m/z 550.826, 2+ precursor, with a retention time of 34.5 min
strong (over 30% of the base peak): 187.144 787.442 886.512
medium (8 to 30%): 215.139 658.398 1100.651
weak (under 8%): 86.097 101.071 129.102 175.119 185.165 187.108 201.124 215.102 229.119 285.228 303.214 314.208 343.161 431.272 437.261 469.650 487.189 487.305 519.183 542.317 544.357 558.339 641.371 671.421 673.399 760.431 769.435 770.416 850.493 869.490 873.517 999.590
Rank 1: TIVENIQKR
Match probability: 99%
Chemical formula: C47H85N15O15
Explained intensity: 84%
Protein match: DNA polymerase alpha catalytic subunit (POLA1, P09884)
Organism: Homo sapiens
Measured neutral mass: 1099.637 Da
Assigned peaks: 86.097 -> Imm-L/I, 101.071 -> Imm-Q, 175.119 -> y1, 187.144 -> a2, 201.124 -> int. VE-CO, 215.139 -> b2, 229.119 -> int. VE, 303.214 -> y2, 314.208 -> b3, 343.161 -> int. VEN, 431.272 -> y3, 542.317 -> precursor-NH3 2+, 544.357 -> y4, 641.371 -> y5-NH3, 658.398 -> y5, 769.435 -> y6-H2O, 770.416 -> y6-NH3, 787.442 -> y6, 869.490 -> y7-NH3, 886.512 -> y7, 999.590 -> y8

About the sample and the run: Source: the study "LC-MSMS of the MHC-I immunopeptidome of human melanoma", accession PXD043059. The sample under study is from Homo sapiens. Experimental condition: extract: MHC class I immunoprecipitated peptides. Digestion protocol: none (no protease). Instrument for these spectra: orbitrap.